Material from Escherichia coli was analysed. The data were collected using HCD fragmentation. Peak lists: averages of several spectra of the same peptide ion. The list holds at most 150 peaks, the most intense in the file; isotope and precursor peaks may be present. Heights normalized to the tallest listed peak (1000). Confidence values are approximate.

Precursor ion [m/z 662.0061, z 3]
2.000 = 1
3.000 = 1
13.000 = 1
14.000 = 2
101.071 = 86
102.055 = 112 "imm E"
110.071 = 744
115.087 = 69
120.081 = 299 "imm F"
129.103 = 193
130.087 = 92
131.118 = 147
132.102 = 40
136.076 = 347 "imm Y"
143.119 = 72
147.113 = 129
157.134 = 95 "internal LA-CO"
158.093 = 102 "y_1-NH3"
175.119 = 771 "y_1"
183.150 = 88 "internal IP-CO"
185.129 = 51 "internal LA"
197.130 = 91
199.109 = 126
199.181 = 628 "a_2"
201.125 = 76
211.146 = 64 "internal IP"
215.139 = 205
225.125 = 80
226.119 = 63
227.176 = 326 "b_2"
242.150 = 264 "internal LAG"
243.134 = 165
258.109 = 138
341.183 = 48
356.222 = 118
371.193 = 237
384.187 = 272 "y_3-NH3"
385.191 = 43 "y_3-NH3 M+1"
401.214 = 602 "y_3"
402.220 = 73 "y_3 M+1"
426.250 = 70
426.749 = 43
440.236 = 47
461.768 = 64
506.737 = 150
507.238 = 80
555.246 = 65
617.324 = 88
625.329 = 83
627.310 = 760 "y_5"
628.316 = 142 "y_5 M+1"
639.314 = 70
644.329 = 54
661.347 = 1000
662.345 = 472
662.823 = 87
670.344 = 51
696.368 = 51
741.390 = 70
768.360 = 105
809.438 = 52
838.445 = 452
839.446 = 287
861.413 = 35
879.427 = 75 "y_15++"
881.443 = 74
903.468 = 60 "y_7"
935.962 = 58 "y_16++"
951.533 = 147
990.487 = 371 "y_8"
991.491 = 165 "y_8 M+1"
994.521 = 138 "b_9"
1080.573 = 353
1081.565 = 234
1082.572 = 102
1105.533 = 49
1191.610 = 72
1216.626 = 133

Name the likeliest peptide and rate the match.
ILELAGFLDSYIPEPER with a sodium ion in place of a proton (+21.982 Da) (unlocalised), 0.99

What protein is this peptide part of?
Elongation factor Tu 2 (tufB, P0CE48), residues 189 to 205; it is shared, with other genes numbering 1.